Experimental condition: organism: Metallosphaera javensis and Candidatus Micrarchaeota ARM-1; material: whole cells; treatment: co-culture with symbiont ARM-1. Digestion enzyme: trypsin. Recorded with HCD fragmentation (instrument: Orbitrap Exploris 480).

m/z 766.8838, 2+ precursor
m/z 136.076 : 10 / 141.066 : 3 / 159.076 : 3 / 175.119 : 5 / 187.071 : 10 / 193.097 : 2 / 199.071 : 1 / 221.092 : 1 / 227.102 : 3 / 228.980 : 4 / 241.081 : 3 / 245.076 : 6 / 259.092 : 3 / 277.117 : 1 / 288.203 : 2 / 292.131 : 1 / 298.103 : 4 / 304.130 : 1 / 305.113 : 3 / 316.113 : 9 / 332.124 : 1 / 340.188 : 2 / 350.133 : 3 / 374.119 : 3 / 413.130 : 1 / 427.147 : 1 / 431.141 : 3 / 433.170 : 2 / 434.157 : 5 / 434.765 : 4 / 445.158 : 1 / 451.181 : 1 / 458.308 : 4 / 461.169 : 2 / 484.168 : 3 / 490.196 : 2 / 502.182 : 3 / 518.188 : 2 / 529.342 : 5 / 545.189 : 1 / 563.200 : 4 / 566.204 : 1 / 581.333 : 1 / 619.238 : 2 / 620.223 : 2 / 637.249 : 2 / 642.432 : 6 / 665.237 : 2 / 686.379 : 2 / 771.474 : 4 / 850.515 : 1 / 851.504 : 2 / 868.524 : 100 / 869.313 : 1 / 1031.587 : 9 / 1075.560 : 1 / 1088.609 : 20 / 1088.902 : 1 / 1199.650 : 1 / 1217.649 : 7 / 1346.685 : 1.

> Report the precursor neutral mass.
The m/z less the proton mass (1.00728), all multiplied by 2, is 1531.753 Da.

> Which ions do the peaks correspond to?
175.119 -> y1 +R, 288.203 -> y2 +L, 458.308 -> y4 +GL, 529.342 -> y5 +A, 642.432 -> y6 +I, 771.474 -> y7 +E, 868.524 -> y8 +P, 434.765 -> y8++, 1031.587 -> y9 +Y, 1088.609 -> y10 +G, 1217.649 -> y11 +E, 1346.685 -> y12 +E, 187.071 -> b2 +AD, 316.113 -> b3 +E, 445.158 -> b4 +E, 502.182 -> b5 +G, 665.237 -> b6 +Y, 850.515 -> y8-H2O, 851.504 -> y8-NH3, 1199.650 -> y11-H2O, 298.103 -> b3-H2O, 427.147 -> b4-H2O, 484.168 -> b5-H2O, 159.076 -> a2, 637.249 -> a6, 193.097 -> internal GY-CO, 221.092 -> internal GY, 227.102 -> internal PE, 241.081 -> internal EE-H2O, 245.076 -> internal DE, 259.092 -> internal EE, 332.124 -> internal EGY-H2O, 340.188 -> internal PEI, 350.133 -> internal EGY, 374.119 -> internal DEE, 431.141 -> internal DEEG, 581.333 -> internal PEIAGL, 136.076 -> imm(Y)

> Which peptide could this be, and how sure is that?
  ADEEGYPEIAGLLR	0.99

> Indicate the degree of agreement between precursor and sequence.
Using the theoretical m/z of 766.8832, one obtains an error of +0.8 ppm.

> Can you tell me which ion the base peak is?
The peak at m/z 868.524 is the ion y8, which here means the last 8 residues (PEIAGLLR), charge 1+.